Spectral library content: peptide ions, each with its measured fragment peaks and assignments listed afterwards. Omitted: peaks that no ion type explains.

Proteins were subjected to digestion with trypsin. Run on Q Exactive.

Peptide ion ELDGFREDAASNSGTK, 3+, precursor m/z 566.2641
727.833 <100> = y14(2+)
670.318 <65> = y13(2+)
215.140 <59> = a2
593.292 <52> = y6
664.328 <33> = y7
225.124 <32> = b2-H2O
944.415 <32> = b8-H2O
568.273 <21> = y11(2+)
1015.455 <18> = b9-H2O
129.103 <16> = y1-H2O
392.216 <16> = y4
719.326 <15> = y14-H2O(2+) M+1
506.260 <15> = y5
735.367 <14> = y8
718.827 <13> = y14-H2O(2+)
147.113 <13> = y1
340.152 <13> = b3-H2O
641.806 <12> = y12(2+)
401.179 <11> = internal RED
661.312 <11> = y13-H2O(2+)
305.182 <9> = y3
784.374 <8> = y15(2+)
397.174 <8> = b4-H2O
120.081 <8> = imm F
248.161 <7> = y2
Reliability: almost certain

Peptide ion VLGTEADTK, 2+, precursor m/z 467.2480
185.166 <100> = a2
72.082 <91> = imm V
721.340 <83> = y7
86.097 <59> = imm L/I
248.162 <29> = y2
213.161 <28> = b2
834.424 <18> = y8
703.330 <11> = y7-H2O
434.227 <9> = y4
563.269 <8> = y5
363.188 <8> = y3
664.318 <7> = y6
408.710 <6> = y8-H2O(2+)
147.113 <4> = y1
288.120 <4> = internal GTE
129.103 <4> = y1-H2O
270.109 <3> = internal GTE-H2O
270.182 <3> = b3
230.151 <3> = y2-H2O
816.412 <3> = y8-H2O
159.077 <3> = internal GT
359.159 <2> = internal GTEA
84.082 <2> = imm K-NH3
316.116 <2> = internal EAD
345.179 <2> = y3-H2O
352.169 <2> = y7-H2O(2+)
171.114 <2> = internal LG
298.106 <2> = internal EAD-H2O
417.163 <1> = internal TEAD
141.067 <1> = internal GT-H2O
416.218 <1> = y4-H2O
231.098 <1> = internal TE
74.061 <1> = imm T
Reliability: almost certain

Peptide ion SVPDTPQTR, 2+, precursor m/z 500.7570
407.709 <100> = y7(2+)
159.114 <70> = a2
70.066 <70> = imm P
602.329 <45> = y5
814.409 <45> = y7
717.357 <34> = y6
213.088 <34> = internal PD
398.703 <27> = y7-H2O(2+)
187.109 <20> = b2
314.137 <14> = internal PDT
185.092 <14> = internal PD-CO
175.120 <12> = y1
72.082 <9> = imm V
292.664 <8> = y5-H2O(2+)
Reliability: highly likely